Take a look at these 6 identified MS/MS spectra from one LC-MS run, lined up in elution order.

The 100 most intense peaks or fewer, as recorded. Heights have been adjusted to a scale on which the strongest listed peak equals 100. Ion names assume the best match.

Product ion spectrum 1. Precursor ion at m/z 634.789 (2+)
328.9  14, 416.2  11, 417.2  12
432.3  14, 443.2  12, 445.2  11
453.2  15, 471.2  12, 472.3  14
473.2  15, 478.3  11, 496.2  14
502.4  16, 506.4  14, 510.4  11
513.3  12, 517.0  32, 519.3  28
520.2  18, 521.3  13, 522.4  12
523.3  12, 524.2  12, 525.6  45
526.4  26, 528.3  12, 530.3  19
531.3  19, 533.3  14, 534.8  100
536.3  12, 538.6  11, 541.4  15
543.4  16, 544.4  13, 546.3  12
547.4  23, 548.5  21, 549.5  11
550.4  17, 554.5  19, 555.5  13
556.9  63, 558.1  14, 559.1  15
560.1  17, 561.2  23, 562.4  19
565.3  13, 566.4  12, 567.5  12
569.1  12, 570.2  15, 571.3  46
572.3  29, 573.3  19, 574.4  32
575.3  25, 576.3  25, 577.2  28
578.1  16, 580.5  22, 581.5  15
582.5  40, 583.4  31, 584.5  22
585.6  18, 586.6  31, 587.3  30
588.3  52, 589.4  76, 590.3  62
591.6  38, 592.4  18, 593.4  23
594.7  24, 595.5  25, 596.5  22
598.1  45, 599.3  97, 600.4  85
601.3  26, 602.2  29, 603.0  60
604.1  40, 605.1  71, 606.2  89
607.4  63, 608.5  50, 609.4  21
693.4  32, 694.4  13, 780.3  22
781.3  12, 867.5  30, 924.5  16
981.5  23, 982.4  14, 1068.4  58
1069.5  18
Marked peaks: 432.3 is y4+; 471.2 is b6-H2O+; 519.3 is y5+; 534.8 is y12++; 591.6 is y13++; 606.2 is y6+; 693.4 is y7+; 694.4 is y7+ 13C; 780.3 is y8+; 781.3 is y8+ 13C; 867.5 is y9+; 924.5 is y10+; 981.5 is y11+; 982.4 is y11+ 13C; 1068.4 is y12+; 1069.5 is y12+ 13C
ID: SLSGGSSSSSGNNK
Probability: 99%

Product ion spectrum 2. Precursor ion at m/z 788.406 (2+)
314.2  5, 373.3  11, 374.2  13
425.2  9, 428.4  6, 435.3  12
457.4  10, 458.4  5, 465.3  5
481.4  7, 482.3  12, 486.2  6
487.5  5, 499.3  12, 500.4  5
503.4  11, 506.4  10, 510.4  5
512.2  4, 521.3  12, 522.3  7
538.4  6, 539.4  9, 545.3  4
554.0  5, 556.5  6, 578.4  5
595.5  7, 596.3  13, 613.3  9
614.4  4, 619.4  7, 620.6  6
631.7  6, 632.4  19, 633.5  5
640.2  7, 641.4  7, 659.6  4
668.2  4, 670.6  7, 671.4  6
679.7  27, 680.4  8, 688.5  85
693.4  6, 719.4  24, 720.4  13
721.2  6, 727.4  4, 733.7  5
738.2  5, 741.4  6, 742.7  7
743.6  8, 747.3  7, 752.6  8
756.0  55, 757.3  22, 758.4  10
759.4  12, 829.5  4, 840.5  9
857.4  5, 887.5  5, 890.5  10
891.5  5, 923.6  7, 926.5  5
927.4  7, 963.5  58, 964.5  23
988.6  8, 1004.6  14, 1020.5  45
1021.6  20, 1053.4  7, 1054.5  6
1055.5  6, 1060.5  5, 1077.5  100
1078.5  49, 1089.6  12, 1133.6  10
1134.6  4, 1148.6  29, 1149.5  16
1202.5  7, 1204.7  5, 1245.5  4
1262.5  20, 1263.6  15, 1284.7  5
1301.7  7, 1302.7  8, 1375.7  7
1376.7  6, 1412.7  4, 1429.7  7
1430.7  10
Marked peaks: 314.2 is b3+; 374.2 is y3+; 428.4 is b4+; 481.4 is b5-H2O+; 482.3 is b5-NH3+ or y8++; 499.3 is b5+; 500.4 is b5+ 13C; 503.4 is y4+; 538.4 is b6-H2O+; 539.4 is y10++ or b6-NH3+; 556.5 is b6+; 596.3 is b7-NH3+; 613.3 is b7+; 632.4 is y5+; 633.5 is y5+ 13C; 688.5 is y13++; 693.4 is b8-NH3+; 719.4 is y6+; 720.4 is y6+ 13C; 829.5 is a9+; 840.5 is b9-NH3+; 857.4 is b9+; 926.5 is b10-H2O+; 927.4 is b10-NH3+; 963.5 is y8+; 964.5 is y8+ 13C; 1020.5 is y9+; 1021.6 is y9+ 13C; 1055.5 is b11-H2O+; 1060.5 is y10-NH3+; 1077.5 is y10+; 1078.5 is y10+ 13C; 1148.6 is y11+; 1149.5 is y11+ 13C; 1202.5 is b12+; 1262.5 is y12+; 1263.6 is y12+ 13C; 1284.7 is b13-NH3+; 1301.7 is b13+; 1375.7 is y13+; 1376.7 is y13+ 13C; 1412.7 is b14-NH3+; 1429.7 is b14+
ID: TVLNAGGPFSEEVQK
Probability: 99%

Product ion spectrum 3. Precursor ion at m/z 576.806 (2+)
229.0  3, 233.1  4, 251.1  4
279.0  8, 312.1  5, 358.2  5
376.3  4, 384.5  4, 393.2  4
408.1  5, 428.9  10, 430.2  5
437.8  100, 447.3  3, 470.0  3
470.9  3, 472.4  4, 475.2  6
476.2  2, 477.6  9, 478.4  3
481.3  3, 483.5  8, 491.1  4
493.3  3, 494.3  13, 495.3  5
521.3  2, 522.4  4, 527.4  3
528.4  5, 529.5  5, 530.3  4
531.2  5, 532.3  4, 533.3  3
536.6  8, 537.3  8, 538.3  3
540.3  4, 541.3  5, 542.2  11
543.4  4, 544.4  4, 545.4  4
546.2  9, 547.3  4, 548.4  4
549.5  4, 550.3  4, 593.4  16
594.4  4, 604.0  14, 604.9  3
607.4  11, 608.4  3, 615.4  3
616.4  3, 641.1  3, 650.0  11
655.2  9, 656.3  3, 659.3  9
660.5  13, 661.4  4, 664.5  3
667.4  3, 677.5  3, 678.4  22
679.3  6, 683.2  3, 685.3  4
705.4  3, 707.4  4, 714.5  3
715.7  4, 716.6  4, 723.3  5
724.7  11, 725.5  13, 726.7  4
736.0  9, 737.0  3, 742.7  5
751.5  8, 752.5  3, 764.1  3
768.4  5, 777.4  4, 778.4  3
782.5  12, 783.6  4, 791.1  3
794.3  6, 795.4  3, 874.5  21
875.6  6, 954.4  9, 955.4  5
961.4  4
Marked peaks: 251.1 is a2+; 279.0 is b2+; 358.2 is b3-H2O+; 393.2 is y3+; 428.9 is y8-H2O++; 437.8 is y8++; 475.2 is b4+; 494.3 is y4+; 546.2 is b5+; 547.3 is b5+ 13C; 607.4 is y5+; 608.4 is y5+ 13C; 659.3 is b6+; 678.4 is y6+; 679.3 is y6+ 13C; 777.4 is y7+; 778.4 is y7+ 13C; 874.5 is y8+; 875.6 is y8+ 13C
ID: YDPVALTFAR
Probability: 99%

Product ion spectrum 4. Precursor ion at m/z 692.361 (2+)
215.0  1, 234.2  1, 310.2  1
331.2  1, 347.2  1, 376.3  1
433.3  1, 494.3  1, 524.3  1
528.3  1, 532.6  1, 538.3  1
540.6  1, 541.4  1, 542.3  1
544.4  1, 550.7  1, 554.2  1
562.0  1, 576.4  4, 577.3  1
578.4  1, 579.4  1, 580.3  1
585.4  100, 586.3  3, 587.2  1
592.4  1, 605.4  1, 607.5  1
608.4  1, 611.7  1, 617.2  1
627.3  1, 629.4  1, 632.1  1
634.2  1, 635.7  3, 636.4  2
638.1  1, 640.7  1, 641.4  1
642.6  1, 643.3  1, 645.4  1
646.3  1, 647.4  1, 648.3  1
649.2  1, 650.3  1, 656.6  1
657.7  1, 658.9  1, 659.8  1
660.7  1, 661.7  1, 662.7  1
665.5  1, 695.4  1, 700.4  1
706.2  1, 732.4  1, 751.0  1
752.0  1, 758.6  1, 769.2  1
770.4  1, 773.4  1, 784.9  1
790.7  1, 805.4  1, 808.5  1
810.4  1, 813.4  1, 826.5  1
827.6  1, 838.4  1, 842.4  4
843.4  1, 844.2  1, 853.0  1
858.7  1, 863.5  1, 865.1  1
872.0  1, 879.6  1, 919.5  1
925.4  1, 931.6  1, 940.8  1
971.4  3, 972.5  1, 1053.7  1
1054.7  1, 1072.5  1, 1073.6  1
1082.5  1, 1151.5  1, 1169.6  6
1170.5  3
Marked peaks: 576.4 is y10-H2O++; 585.4 is y10++; 635.7 is y11++; 842.4 is y7+; 843.4 is y7+ 13C; 971.4 is y8+; 972.5 is y8+ 13C; 1169.6 is y10+; 1170.5 is y10+ 13C
ID: ITPTEFNSFISK
Probability: 90%

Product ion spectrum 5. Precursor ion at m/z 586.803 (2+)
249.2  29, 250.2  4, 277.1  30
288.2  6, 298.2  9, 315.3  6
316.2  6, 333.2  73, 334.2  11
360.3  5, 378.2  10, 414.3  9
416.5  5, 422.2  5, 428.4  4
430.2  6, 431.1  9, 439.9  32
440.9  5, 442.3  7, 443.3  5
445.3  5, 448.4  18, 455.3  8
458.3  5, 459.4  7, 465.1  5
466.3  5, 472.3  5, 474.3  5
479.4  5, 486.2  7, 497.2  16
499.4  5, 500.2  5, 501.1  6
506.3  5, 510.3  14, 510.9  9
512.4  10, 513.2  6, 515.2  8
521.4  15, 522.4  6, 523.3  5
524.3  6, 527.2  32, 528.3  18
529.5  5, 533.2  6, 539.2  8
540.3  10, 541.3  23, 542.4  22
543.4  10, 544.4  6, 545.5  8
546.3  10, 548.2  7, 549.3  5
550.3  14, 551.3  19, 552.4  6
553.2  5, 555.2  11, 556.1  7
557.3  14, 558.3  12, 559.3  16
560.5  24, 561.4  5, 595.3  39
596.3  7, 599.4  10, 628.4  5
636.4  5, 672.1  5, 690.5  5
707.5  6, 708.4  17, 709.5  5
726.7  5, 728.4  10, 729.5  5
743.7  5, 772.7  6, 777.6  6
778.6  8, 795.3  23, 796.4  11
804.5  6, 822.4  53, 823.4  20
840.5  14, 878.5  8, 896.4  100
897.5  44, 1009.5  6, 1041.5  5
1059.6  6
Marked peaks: 249.2 is a2+; 277.1 is b2+; 298.2 is y4++; 333.2 is y2+; 360.3 is b3-H2O+; 378.2 is b3+; 430.2 is y3-H2O+; 439.9 is y7-H2O++; 550.3 is a5+; 595.3 is y4+; 596.3 is y4+ 13C; 707.5 is b6-H2O+; 708.4 is y5+; 709.5 is y5+ 13C; 795.3 is y6+; 796.4 is y6+ 13C; 822.4 is b7-H2O+; 823.4 is b7-H2O+ 13C; 840.5 is b7+; 878.5 is y7-H2O+; 896.4 is y7+; 897.5 is y7+ 13C; 1041.5 is y8-H2O+
ID: LYTSIFDWK
Probability: 99%

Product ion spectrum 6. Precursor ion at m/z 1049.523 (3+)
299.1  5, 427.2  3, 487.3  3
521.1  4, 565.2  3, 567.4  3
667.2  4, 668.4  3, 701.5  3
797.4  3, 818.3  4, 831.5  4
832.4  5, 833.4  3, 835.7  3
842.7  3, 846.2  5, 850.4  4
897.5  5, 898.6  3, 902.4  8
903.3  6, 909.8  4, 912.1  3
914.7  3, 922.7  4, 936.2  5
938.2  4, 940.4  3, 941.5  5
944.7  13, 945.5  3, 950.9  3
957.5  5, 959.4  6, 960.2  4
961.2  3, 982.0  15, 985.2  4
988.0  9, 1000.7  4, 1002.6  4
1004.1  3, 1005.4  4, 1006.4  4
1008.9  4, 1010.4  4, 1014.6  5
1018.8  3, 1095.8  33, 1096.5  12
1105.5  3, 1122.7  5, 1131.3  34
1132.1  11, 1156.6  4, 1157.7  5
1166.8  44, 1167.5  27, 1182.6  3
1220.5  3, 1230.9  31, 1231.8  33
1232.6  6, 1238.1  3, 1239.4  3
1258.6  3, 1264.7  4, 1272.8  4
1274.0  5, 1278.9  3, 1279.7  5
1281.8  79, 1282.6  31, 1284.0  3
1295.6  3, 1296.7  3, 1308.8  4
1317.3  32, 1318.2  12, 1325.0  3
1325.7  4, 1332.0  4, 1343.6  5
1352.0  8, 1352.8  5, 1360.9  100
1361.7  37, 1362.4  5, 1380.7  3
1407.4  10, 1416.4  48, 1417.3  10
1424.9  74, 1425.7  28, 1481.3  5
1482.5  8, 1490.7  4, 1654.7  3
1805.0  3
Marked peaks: 299.1 is b3+; 427.2 is b4+; 797.4 is b8-H2O+; 831.5 is y8+; 957.5 is b10+; 982.0 is y28-H2O+++; 988.0 is y28+++; 1095.8 is y20++; 1131.3 is y21++; 1166.8 is y22++; 1230.9 is y23++; 1281.8 is y24++; 1317.3 is y25++; 1325.7 is b13-H2O+; 1343.6 is b13+; 1352.0 is y26-H2O++ or y26-NH3++; 1360.9 is y26++; 1424.9 is y27++; 1481.3 is y28++; 1490.7 is y14+
ID: NAIQSATEAAC[Carbamidomethyl]LILSIDETVTNPESDAGKK
Probability: 90%

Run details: Material from Trypanosoma cruzi Dm28c was analysed. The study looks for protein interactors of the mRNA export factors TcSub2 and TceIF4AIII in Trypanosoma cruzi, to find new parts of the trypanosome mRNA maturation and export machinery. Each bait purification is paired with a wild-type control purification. The sample: strain: Dm28c; genotype: wild type. The enzyme used for digestion was trypsin. Measured on LTQ Orbitrap XL ETD. MS2 resolution: low (0.5 m/z tolerance).